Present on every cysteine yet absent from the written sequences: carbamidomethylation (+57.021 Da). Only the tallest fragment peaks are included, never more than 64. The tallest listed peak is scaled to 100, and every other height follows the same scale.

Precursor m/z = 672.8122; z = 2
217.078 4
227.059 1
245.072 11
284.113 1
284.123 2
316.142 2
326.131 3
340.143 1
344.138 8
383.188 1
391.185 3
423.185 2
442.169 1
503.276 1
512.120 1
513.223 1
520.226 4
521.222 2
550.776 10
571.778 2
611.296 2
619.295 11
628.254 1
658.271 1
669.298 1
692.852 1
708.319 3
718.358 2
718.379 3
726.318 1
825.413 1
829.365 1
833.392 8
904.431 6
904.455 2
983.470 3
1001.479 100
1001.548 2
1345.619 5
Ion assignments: 1001.48 [y(9)], 619.30 [y(5)], 245.07 [b(2)], 550.78 [y(10)(2+)], 344.14 [b(3)], 833.39 [y(7)], 904.43 [y(8)], 217.08 [a(2)], 520.23 [y(4)], 326.13 [b(3)-18], 718.38 [y(6)], 983.47 [y(9)-18], 391.19 [y(3)], 708.32 [b(7)-18], 316.14 [a(3)], 423.19 [b(4)-18], 611.30 [internal PADVVE], 284.12 [internal PAD], 383.19 [internal DVPA], 726.32 [b(7)], 825.41 [b(8)]
Putative IDs:
1) EDVPADVVESER	0.99
Modifications: none | Monoisotopic mass: 1343.6205 Da | Precursor mass error: -7.9 ppm | Cleavages seen: 8 of 11 | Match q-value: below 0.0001

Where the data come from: Cleaved with trypsin.